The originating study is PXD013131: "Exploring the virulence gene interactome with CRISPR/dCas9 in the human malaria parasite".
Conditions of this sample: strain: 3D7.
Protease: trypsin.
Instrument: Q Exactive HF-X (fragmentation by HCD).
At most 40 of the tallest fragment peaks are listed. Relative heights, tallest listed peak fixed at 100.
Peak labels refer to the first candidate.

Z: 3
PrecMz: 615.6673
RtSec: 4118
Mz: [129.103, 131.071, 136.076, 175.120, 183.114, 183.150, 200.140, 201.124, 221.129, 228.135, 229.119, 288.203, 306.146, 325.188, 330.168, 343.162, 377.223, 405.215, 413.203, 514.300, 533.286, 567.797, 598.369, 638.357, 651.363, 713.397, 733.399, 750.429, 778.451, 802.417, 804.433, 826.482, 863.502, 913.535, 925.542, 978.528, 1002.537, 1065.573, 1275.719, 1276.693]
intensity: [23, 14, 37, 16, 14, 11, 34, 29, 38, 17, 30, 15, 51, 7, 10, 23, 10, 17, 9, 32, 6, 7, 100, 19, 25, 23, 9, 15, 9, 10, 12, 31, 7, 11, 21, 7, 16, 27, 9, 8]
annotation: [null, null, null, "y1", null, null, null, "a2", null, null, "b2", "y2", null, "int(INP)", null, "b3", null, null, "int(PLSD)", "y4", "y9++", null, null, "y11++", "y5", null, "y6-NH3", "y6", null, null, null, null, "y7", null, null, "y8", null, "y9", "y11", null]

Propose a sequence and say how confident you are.
VENINPLSDIVHPELR
Posterior probability: 0.99

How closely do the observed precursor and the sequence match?
Calculated m/z 615.6670 implies an error of +0.5 ppm.

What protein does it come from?
P-type sodium-transporting ATPase4 (ATP4, A0A143ZZK9), residues 1096 to 1111.

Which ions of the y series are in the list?
y1, y2, y4, y5, y6, y7, y8, y9 and y11.

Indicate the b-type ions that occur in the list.
b2 and b3.